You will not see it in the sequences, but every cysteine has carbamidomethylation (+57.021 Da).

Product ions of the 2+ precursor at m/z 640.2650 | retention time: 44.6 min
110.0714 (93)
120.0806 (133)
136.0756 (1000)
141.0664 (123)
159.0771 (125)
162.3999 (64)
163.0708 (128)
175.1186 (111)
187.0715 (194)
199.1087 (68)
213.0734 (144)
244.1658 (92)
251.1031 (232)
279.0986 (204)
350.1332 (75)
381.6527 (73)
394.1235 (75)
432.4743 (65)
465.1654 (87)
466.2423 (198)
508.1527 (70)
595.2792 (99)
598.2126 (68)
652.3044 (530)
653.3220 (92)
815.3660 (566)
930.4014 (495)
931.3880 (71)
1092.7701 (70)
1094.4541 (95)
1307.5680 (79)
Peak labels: 175.1186 y1 | 466.2423 y4 | 595.2792 y5 | 652.3044 y6 | 815.3660 y7 | 930.4014 y8 | 187.0715 b2 | 350.1332 b3 | 465.1654 b4 | 159.0771 a2 | 251.1031 internal DY-28 | 279.0986 internal DY | 394.1235 internal DYD | 120.0806 imm F | 136.0756 imm Y
Sequence: ADYDYGESGFR (very high)
Monoisotopic mass: 1278.5153 Da
Precursor error: +0.1 ppm
Intensity explained: 75%
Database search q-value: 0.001
Protein: Filaggrin (FLG, P20930)
Measured neutral mass: 1278.515 Da
Residues the ladder does not order: A1-D2, S8-F10

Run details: Sample from Homo sapiens. Sample conditions: material: laser-microdissected kidney biopsy tissue (FFPE); clinical group: idiopathic nephrotic syndrome. The protein sample was treated with trypsin for digestion. The measurements used Orbitrap Exploris 480 as the mass spectrometer and HCD for fragmentation.